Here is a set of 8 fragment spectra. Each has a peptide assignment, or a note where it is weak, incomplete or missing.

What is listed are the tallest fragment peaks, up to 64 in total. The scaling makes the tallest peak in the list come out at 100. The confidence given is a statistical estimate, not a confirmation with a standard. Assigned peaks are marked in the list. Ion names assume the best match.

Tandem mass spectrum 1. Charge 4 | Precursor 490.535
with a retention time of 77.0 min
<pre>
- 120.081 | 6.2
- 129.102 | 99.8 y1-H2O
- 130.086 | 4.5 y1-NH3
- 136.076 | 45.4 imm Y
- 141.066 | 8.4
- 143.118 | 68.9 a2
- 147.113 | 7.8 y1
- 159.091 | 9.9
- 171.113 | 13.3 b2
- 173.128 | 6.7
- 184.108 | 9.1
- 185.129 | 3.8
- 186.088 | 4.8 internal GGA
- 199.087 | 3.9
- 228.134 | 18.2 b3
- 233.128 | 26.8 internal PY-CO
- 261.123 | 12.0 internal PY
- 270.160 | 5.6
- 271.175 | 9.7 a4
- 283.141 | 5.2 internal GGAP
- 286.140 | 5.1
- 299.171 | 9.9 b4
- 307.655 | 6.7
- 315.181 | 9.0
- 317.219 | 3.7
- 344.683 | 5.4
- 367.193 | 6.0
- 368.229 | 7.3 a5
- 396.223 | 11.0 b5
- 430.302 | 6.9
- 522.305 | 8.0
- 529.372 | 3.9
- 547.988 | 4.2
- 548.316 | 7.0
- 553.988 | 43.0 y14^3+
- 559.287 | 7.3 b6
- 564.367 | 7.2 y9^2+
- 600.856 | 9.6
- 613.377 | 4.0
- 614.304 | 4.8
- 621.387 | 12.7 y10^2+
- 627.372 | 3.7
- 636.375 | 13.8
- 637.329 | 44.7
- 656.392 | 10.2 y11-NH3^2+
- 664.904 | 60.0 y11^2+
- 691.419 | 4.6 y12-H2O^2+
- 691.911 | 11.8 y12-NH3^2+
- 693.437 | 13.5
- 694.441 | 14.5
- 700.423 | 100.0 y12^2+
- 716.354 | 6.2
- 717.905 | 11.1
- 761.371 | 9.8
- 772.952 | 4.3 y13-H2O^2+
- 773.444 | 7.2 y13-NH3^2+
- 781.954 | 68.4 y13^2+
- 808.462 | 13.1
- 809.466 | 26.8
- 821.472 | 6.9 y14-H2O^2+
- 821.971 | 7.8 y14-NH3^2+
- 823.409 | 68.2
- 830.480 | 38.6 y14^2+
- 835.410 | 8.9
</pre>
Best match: LGGAPYASNSLERLRLIK as its M+1 isotope
ID confidence: confident, 99%
Cleavages seen: 9 of 17
Protein match: Tuberin (LOC113508080, A0A7E5X383)
Residues the ladder does not order: L1-G2, S10-I17

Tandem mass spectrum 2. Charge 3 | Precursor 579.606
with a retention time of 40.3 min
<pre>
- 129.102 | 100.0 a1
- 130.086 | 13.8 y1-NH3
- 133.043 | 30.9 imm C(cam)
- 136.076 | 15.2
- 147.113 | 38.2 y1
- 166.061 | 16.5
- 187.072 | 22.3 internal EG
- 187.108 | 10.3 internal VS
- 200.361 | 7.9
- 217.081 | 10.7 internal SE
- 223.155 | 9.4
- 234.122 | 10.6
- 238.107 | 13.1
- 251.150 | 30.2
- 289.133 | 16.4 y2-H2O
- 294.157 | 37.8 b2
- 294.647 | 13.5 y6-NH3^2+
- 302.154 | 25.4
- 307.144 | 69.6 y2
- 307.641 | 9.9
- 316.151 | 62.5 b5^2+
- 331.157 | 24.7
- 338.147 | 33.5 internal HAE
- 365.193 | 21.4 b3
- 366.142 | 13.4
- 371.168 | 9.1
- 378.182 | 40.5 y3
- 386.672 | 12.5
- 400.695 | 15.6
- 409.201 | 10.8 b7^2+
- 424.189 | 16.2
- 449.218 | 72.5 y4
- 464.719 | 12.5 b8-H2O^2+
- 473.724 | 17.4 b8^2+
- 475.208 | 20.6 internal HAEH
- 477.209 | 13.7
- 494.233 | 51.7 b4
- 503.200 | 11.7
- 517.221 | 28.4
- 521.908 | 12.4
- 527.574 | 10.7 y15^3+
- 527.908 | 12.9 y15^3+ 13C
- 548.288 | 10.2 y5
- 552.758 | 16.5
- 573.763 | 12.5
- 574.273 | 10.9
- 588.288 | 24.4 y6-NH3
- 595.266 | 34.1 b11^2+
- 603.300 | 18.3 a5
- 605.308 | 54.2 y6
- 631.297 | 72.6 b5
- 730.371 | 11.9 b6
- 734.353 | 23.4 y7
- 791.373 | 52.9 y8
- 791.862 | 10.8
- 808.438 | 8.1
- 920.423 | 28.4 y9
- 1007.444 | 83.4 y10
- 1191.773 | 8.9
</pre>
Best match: (carb)-IHAEHVSEGEGVAAC(cam)K
ID confidence: fairly confident, 90%
Cleavages seen: 15 of 15
Protein match: Rho-associated protein kinase let-502 (LOC113493196, A0A7E5VF05)
Residues the ladder does not order: none

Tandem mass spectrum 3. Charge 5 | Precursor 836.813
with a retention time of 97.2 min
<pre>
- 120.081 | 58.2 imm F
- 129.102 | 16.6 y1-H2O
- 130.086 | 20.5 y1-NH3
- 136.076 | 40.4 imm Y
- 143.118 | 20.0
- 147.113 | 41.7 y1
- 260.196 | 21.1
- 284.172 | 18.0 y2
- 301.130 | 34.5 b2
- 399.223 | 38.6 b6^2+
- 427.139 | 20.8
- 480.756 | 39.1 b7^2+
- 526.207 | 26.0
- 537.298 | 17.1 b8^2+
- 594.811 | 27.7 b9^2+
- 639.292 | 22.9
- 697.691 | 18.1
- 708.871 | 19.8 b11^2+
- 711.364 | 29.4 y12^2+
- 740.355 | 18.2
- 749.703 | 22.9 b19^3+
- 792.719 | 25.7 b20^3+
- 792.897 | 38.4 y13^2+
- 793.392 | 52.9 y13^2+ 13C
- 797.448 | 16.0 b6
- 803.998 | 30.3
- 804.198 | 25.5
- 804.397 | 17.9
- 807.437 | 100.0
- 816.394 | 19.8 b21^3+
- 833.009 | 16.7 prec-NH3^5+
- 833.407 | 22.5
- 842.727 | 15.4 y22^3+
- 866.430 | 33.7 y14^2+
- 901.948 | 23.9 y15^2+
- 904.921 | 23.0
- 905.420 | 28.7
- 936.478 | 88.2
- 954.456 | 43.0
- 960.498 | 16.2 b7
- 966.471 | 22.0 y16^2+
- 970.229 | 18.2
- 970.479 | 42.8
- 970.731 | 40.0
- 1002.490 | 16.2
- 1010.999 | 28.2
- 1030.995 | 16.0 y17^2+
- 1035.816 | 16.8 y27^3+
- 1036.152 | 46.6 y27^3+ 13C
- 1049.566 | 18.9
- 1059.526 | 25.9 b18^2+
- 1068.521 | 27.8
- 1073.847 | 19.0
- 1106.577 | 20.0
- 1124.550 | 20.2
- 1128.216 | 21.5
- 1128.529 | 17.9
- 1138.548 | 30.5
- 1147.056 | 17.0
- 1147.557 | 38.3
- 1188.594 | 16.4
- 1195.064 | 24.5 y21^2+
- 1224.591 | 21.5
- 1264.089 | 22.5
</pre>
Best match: YHQRVLYIDIDVHHGDGVEEAFYTTDRVMTVSFHK as its M+2 isotope
ID confidence: fairly confident, 90%
Cleavages seen: 16 of 34
Residues the ladder does not order: Y1-H2, Q3-L6, I10-D11, V12-H13, G15-V18, T24-F33

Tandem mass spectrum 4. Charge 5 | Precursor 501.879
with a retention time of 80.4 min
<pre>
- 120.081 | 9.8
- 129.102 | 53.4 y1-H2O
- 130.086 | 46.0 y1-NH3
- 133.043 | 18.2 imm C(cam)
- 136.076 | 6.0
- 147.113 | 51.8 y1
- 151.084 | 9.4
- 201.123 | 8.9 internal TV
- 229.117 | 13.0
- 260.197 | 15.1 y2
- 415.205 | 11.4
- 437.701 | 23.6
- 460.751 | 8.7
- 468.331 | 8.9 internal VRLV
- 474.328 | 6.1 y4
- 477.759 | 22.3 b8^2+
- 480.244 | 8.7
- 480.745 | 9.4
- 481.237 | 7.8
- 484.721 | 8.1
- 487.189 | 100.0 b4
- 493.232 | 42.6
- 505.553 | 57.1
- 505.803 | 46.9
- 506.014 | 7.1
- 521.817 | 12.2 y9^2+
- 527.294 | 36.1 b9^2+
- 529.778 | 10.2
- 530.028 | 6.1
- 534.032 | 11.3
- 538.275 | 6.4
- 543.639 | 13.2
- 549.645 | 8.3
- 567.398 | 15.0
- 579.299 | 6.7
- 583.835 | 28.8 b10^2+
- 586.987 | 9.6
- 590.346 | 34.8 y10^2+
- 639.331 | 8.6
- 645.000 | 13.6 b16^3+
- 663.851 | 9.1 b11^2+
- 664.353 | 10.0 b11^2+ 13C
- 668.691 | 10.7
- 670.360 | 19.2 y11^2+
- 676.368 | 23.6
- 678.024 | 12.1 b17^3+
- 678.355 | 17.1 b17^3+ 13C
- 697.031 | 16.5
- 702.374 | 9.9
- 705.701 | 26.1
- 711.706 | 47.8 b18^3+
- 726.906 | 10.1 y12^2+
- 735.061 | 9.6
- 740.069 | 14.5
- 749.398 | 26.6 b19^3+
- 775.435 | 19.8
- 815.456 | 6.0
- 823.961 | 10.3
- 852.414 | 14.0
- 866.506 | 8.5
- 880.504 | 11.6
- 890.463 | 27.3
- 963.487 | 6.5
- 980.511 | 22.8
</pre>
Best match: (carb)-GDRDVRLVVLC(cam)HDRPTVTLLK
ID confidence: leaning, 80%
Also possible: something unlisted (doubtful, 20%)

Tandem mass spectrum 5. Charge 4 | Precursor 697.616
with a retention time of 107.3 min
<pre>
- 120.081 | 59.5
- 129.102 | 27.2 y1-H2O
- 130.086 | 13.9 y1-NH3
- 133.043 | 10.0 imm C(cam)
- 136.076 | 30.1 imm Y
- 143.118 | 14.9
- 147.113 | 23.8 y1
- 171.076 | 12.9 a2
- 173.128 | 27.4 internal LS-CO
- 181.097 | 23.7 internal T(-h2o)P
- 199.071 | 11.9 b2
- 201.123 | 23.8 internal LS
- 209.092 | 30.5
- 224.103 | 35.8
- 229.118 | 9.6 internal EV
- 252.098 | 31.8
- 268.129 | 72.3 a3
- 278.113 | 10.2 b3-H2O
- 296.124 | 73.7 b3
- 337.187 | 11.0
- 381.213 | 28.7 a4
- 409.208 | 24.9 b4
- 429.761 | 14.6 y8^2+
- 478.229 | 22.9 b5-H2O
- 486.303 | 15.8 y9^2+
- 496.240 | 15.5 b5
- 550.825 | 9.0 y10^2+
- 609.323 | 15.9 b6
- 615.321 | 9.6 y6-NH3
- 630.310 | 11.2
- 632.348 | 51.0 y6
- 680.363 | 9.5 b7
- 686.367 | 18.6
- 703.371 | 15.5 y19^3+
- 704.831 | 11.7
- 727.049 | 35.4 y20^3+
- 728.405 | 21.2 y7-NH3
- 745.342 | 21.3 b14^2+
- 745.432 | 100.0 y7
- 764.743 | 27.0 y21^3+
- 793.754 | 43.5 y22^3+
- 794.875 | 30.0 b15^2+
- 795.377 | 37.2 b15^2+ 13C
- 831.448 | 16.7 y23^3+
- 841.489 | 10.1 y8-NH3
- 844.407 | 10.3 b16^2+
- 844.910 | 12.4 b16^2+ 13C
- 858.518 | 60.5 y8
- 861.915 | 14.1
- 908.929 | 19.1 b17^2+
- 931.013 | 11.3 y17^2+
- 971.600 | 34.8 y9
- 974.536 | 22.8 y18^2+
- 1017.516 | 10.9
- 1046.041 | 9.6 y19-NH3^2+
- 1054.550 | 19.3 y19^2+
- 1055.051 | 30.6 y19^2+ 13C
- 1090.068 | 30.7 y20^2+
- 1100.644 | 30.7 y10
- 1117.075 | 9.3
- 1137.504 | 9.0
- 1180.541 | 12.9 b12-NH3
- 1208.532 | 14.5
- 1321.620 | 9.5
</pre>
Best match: DT(-h2o)PLSLAC(cam)SGGRYEVVELILSRGANK
ID confidence: tentative, 50%
Also possible: D(-h2o)TPLSLAC(cam)SGGRYEVVELILSRGANK (tentative, 40%)
Protein match: Ankyrin repeat domain-containing protein 17 isoform X1 (LOC113496677, A0A7E5VUF2)

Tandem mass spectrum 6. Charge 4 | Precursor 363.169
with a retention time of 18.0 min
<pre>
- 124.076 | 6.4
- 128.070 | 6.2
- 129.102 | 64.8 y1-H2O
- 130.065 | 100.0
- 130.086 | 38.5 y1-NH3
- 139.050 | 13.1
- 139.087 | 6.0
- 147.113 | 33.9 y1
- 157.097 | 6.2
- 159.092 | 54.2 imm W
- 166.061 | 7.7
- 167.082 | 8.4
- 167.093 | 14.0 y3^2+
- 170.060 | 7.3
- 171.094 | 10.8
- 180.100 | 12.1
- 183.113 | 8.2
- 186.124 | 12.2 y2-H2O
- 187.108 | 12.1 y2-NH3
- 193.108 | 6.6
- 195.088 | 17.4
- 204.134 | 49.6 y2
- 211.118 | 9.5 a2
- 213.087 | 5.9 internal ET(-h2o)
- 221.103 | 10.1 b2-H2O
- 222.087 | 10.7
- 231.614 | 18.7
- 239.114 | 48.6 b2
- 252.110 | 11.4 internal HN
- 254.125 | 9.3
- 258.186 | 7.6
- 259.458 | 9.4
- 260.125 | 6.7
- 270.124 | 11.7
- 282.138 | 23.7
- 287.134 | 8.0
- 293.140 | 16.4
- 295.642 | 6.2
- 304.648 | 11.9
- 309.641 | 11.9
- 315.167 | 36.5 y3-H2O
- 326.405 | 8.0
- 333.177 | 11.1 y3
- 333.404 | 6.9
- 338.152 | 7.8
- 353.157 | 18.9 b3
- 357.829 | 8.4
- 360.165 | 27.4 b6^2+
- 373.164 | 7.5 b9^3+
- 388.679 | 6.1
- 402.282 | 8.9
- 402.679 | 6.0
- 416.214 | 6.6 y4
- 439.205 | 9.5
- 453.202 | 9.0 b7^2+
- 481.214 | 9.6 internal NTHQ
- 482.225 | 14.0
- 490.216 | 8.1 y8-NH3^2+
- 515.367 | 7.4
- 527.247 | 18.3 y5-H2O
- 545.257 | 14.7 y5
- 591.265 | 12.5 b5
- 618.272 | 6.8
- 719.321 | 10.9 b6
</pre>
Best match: THNTHQWET(-h2o)EGK
ID confidence: leaning, 70%
Also possible: THNTHQWE(-h2o)TEGK (doubtful, 15%); something unlisted (doubtful, 15%)
Protein match: Ankyrin repeat domain-containing protein 17 isoform X1 (LOC113496677, A0A7E5VUF2)

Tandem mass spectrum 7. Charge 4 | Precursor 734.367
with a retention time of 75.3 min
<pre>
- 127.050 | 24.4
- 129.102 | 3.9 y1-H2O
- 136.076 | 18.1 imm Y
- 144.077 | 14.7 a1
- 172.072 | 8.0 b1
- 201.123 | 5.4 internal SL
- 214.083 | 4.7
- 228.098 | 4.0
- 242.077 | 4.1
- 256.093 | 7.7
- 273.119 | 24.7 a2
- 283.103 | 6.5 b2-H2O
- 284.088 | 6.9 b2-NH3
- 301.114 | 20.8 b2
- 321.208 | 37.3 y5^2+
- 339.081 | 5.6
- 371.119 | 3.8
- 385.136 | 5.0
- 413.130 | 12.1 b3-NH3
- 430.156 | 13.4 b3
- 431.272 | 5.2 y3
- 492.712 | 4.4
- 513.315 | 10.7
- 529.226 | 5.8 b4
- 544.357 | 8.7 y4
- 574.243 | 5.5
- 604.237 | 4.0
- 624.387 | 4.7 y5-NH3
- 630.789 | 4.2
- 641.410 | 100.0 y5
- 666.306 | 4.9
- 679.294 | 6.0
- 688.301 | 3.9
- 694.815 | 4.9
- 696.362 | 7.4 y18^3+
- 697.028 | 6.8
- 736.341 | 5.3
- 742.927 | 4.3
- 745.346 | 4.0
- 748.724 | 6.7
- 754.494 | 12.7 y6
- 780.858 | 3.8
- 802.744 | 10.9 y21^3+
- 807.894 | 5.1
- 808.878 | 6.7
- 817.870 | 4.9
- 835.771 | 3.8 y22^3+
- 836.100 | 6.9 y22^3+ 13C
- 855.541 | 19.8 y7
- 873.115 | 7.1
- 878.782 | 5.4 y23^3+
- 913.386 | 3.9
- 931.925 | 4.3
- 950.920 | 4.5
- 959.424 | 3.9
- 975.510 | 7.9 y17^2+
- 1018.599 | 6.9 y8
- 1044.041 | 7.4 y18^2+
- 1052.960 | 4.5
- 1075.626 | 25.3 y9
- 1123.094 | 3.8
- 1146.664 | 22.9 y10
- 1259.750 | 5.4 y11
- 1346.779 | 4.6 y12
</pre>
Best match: (cam)-NEEVYGVHSTYDHSLAGYTLPLQRK
ID confidence: fairly confident, 85%
Also possible: something unlisted (doubtful, 15%)
Cleavages seen: 16 of 24
Protein match: Ataxin-2-like protein (LOC113495904, A0A7E5VQT9)
Residues the ladder does not order: Y5-V7, S9-H13, Q23-K25

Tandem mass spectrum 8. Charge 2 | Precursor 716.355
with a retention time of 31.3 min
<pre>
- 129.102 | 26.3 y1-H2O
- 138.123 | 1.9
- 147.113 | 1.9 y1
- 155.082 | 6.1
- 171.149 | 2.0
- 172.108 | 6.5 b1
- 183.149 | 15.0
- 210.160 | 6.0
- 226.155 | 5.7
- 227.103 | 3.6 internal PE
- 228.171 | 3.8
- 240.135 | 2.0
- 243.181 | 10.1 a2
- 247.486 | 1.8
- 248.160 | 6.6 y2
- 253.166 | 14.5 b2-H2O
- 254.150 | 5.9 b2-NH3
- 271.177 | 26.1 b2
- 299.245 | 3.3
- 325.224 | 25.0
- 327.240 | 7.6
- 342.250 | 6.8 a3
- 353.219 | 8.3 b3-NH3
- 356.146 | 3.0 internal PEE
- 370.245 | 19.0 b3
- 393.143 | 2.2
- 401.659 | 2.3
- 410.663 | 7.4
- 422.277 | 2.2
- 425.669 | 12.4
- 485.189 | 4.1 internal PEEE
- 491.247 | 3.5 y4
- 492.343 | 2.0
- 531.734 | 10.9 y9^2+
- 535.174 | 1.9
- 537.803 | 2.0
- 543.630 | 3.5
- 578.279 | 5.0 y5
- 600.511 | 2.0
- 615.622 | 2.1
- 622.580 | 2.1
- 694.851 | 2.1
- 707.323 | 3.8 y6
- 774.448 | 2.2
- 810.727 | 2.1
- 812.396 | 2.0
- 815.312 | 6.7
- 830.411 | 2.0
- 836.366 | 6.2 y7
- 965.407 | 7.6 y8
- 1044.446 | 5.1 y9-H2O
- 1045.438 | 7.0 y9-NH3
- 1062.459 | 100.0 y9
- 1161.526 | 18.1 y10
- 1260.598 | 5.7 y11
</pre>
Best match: (carb)-KVVPEEESNETK
ID confidence: fairly confident, 90%
Cleavages seen: 10 of 11
Protein match: Venom dipeptidyl peptidase 4 (LOC113501552, A0A7E5WD01)
Residues the ladder does not order: N9-E10

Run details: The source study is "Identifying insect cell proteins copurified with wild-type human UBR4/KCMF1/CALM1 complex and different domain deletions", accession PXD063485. Sample species: Trichoplusia ni. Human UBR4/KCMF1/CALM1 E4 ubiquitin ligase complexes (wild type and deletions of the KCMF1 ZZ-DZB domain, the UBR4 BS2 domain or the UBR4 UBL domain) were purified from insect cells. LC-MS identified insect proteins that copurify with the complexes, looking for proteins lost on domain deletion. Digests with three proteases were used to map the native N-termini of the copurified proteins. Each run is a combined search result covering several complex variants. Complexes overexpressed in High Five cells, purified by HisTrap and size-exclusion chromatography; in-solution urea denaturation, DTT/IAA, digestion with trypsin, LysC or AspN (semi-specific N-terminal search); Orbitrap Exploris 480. Digest: trypsin. Spectra from Orbitrap Exploris 480, fragmentation method HCD.